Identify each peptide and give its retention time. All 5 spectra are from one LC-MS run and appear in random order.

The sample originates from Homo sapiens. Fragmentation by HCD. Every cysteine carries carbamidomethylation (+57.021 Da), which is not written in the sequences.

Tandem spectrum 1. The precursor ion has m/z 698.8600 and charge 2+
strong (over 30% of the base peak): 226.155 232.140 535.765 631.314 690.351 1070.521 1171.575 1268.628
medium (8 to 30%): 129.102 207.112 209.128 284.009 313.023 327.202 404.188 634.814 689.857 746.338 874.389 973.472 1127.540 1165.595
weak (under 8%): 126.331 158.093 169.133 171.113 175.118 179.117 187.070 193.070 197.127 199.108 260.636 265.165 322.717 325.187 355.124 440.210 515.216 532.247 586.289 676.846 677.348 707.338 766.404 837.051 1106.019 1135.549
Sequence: KPTPVQDVQGDGR, 99%
Assigned peaks:
mz,ion
158.093,y1-NH3
169.133,int PV-CO
171.113,int PT-CO
175.118,y1
197.127,int PV
199.108,int PT
209.128,b2-NH3
226.155,b2
232.140,y2
325.187,int PVQ
327.202,b3
404.188,y4
440.210,int PVQD
515.216,y5-NH3
532.247,y5
535.765,y10²⁺
586.289,y11²⁺
631.314,y6
634.814,y12²⁺
689.857,parent-H2O²⁺
690.351,parent-NH3²⁺
746.338,y7
766.404,b7
874.389,y8
973.472,y9
1070.521,y10
1165.595,b11
1171.575,y11
1268.628,y12
Recorded at 33.2 min

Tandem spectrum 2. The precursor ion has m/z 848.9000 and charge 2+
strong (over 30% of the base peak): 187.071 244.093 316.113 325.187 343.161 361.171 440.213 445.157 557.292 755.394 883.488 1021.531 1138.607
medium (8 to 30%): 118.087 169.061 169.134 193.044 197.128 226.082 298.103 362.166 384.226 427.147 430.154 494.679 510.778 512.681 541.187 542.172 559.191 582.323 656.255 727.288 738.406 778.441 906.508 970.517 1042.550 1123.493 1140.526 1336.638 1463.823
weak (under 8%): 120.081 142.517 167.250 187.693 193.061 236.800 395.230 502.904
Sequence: [+42.0106]-SGEENPASKPTPVQDV, 99%
Assigned peaks:
mz,ion
118.087,y1
169.061,b2-H2O
169.134,int PV-CO
187.071,b2
197.128,int PV
226.082,int EN-H2O
244.093,int EN
298.103,b3-H2O
316.113,b3
325.187,int PVQ
343.161,y3-H2O
361.171,y3
384.226,int PASK
395.230,int PTPV
427.147,b4-H2O
430.154,int GEEN
440.213,int PVQD
445.157,b4
541.187,b5-H2O
542.172,b5-NH3
557.292,y5
582.323,int PASKPT
656.255,b6
727.288,b7
755.394,y7
883.488,y8
970.517,y9
1123.493,b11-NH3
1138.607,y11
1140.526,b11
1336.638,b13
Recorded at 37.4 min

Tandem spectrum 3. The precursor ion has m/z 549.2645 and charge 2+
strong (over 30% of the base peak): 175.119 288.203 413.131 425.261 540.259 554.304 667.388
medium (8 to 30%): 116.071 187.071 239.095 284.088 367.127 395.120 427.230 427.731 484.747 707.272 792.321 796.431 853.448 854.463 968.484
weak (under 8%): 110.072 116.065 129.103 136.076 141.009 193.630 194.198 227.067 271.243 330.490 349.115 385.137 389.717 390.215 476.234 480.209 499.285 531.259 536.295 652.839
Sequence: EN[+0.9840]GELEHIR, 99%
Assigned peaks:
mz,ion
110.072,imm H
175.119,y1
187.071,int GE
227.067,b2-H2O
284.088,b3-H2O
288.203,y2
389.717,y6-H2O²⁺
413.131,b4-H2O
425.261,y3
427.230,y7²⁺
427.731,y7²⁺+i
476.234,y8-NH3²⁺
484.747,y8²⁺
536.295,y4-H2O
540.259,parent-H2O²⁺
554.304,y4
667.388,y5
792.321,b7-H2O
796.431,y6
853.448,y7
968.484,y8
Recorded at 34.5 min

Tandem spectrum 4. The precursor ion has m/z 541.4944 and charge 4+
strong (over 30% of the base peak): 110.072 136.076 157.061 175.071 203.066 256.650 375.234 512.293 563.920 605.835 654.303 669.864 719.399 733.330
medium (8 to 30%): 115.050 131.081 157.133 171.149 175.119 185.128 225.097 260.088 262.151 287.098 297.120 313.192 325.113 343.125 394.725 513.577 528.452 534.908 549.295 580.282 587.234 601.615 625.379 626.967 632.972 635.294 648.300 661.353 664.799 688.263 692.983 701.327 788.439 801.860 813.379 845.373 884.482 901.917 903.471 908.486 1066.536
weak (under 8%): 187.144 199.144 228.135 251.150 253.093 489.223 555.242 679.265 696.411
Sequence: SDGTISHHDM[+15.9949]YDYLHLSR, 99%
Assigned peaks:
mz,ion
110.072,imm H
136.076,imm Y
175.071,a2
175.119,y1
203.066,b2
225.097,int SH
251.150,int LH
253.093,int HD
256.650,y4²⁺
260.088,b3
262.151,y2
313.192,y5²⁺
343.125,b4-H2O
375.234,y3
394.725,y6²⁺
489.223,y11³⁺
512.293,y4
534.908,y12³⁺
555.242,int YDYL
563.920,y13³⁺
601.615,y14³⁺
625.379,y5
635.294,y15³⁺
654.303,y16³⁺
664.799,y10²⁺
679.265,b12-H2O²⁺
688.263,b12²⁺
701.327,y11-CH4SO²⁺
733.330,y11²⁺
788.439,y6
801.860,y12²⁺
813.379,y13-CH4SO²⁺
845.373,y13²⁺
901.917,y14²⁺
903.471,y7
1066.536,y8
Recorded at 37.8 min

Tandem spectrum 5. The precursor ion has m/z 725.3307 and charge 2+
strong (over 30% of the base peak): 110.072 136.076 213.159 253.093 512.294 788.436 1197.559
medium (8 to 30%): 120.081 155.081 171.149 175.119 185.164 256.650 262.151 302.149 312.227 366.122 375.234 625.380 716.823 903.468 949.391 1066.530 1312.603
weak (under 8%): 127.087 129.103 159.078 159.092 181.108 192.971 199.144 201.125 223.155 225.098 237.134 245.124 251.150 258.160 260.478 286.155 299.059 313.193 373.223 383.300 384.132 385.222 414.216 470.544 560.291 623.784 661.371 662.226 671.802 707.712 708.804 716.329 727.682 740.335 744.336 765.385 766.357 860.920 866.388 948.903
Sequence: HDMYDYLHLSR, 99%
Assigned peaks:
mz,ion
110.072,imm H
136.076,imm Y
175.119,y1
201.125,int LS
223.155,int LH-CO
225.098,a2
245.124,y2-NH3
251.150,int LH
253.093,b2
262.151,y2
313.193,y5²⁺
366.122,b3-H2O
375.234,y3
384.132,b3
414.216,int YLH
512.294,y4
625.380,y5
662.226,b5
716.329,parent-H2O²⁺
716.823,parent-NH3²⁺
788.436,y6
903.468,y7
1066.530,y8
1197.559,y9
1312.603,y10
Recorded at 43.3 min